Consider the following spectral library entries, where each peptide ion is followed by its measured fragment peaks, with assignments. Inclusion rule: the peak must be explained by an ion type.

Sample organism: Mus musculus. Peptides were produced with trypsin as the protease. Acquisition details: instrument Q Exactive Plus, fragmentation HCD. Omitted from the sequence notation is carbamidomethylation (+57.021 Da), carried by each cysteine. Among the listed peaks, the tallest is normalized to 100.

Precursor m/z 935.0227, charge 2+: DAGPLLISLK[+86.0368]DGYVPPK
(127.0866, 3) internal-GP-CO
(129.1020, 7) y_1-H2O
(130.0861, 3) y_1-NH3
(136.0762, 9) Imm-Y
(147.1127, 6) y_1
(155.0811, 6) internal-GP
(173.1286, 8) internal-IS-CO
(183.1491, 14) internal-PL-CO
(201.1236, 7) internal-IS
(211.1449, 10) internal-PL
(226.1192, 5) internal-AGP
(226.1560, 6) y_2-H2O
(227.1395, 3) y_2-NH3
(244.0929, 3) b_3
(244.1664, 32) y_2
(268.1665, 9) internal-GPL
(314.2078, 3) internal-LIS
(323.2083, 4) y_3-H2O
(324.2275, 6) internal-PLL
(330.1687, 3) internal-K[+86.0368]D
(339.2033, 5) internal-AGPL
(341.1429, 4) b_4
(341.2191, 100) y_3
(426.2350, 7) a_5
(436.2173, 3) b_5-H2O
(440.2910, 4) y_4
(454.2317, 12) b_5
(539.3228, 5) b_10-NH3++
(549.3049, 4) b_6-H2O
(567.3184, 8) b_6
(660.3804, 6) y_6
(775.3887, 4) y_7
(989.5297, 3) y_8
(1189.6498, 13) y_10
(1302.7426, 8) y_11
(1415.8149, 3) y_12
Estimated confidence: 0.90

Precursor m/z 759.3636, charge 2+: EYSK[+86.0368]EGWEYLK
(102.0549, 9) a_1
(129.1026, 22) y_1-H2O
(130.0869, 17) y_1-NH3
(136.0761, 60) Imm-Y
(147.1133, 38) y_1
(159.0921, 12) Imm-W
(244.1100, 16) internal-GW
(260.1978, 29) y_2
(265.1189, 100) a_2
(275.1039, 13) b_2-H2O
(284.1608, 15) internal-SK[+86.0368]-H2O
(293.1145, 18) b_2
(302.1713, 19) internal-SK[+86.0368]
(316.1297, 10) internal-WE
(344.1853, 8) internal-K[+86.0368]E
(355.1406, 6) internal-EGW-H2O
(373.1506, 23) internal-EGW
(413.2046, 7) internal-SK[+86.0368]E-H2O
(423.2629, 39) y_3
(431.2149, 12) internal-SK[+86.0368]E
(502.1963, 13) internal-EGWE
(536.2173, 8) internal-GWEY
(552.3077, 19) y_4
(576.2707, 7) b_4-H2O
(738.3858, 11) y_5
(795.4061, 63) y_6
(906.4351, 17) y_7-H2O
(924.4518, 51) y_7
(1138.5824, 11) y_8
(1207.6064, 6) y_9-H2O
(1225.6207, 27) y_9
Estimated confidence: 0.90

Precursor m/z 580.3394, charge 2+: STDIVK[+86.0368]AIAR
(161.0925, 24) a_2
(171.0756, 11) b_2-H2O
(175.1194, 28) y_1
(189.0873, 15) b_2
(246.1577, 6) y_2
(359.2385, 10) y_3
(385.2464, 13) internal-VK[+86.0368]A
(430.2776, 29) y_4
(644.4120, 47) y_5
(743.4807, 100) y_6
(856.5640, 18) y_7
(954.5676, 9) y_8-NH3
(971.5903, 61) y_8
Estimated confidence: 0.90

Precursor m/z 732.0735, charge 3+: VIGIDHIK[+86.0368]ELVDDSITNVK
(110.0717, 10) Imm-H
(129.1024, 6) y_1-H2O
(130.0862, 5) y_1-NH3
(147.1132, 11) y_1
(185.1654, 100) a_2
(213.1604, 23) b_2
(215.1032, 3) internal-VD
(216.0988, 11) internal-TN
(225.0996, 4) internal-DH-CO
(246.1823, 10) y_2
(253.0928, 7) internal-DH
(270.1819, 6) b_3
(300.0836, 5) internal-DDS-H2O
(315.1679, 5) internal-TNV
(318.0948, 5) internal-DDS
(343.1992, 7) y_3-NH3
(360.2250, 14) y_3
(366.1790, 6) internal-IDH
(423.1995, 23) internal-GIDH
(444.2465, 4) y_4-NH3
(457.2709, 4) internal-IK[+86.0368]E
(461.2726, 28) y_4
(574.3622, 5) y_5
(635.3565, 8) b_6
(661.3931, 14) y_6
(720.4479, 4) a_7
(748.4406, 8) b_7
(776.4192, 13) y_7
(891.4468, 31) y_8
(962.5659, 8) b_8
(982.5298, 3) y_17-H2O++
(990.5096, 14) y_9
(991.5261, 18) y_17++
(1091.6157, 29) b_9
(1103.5974, 6) y_10
(1204.7002, 10) b_10
(1232.6344, 7) y_11
(1446.7739, 11) y_12
Estimated confidence: 0.90